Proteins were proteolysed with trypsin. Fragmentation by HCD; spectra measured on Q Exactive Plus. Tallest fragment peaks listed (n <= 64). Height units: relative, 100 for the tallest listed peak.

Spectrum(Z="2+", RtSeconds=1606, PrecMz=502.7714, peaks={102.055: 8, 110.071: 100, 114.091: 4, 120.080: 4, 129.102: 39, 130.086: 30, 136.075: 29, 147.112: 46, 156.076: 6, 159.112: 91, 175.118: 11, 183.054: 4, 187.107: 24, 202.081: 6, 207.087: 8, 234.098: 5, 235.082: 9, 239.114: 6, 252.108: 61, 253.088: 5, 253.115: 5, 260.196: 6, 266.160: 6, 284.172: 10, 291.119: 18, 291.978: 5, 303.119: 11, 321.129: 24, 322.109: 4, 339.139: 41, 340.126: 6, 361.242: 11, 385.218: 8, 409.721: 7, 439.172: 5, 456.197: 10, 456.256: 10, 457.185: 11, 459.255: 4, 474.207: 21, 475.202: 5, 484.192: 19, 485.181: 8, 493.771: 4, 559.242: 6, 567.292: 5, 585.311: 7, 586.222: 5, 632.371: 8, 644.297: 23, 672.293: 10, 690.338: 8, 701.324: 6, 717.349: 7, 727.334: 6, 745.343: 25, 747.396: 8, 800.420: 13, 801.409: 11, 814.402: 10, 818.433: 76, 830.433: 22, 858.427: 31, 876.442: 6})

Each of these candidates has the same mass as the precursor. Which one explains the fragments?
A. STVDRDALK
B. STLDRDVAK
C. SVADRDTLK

Selected: C, SVADRDTLK.

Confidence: almost certain
Fragment annotation:
y(1)-H2O 129.102
y(1)-NH3 130.086
y(1) 147.112
a(2) 159.112
b(2) 187.107
y(2) 260.196
y(3) 361.242
y(7) 2+ 409.721
y(8) 2+ 459.255
y(5) 632.371
b(6) 644.297
a(7) 717.349
b(7)-H2O 727.334
b(7) 745.343
y(6) 747.396
y(7)-H2O 800.420
y(7)-NH3 801.409
y(7) 818.433
a(8) 830.433
b(8) 858.427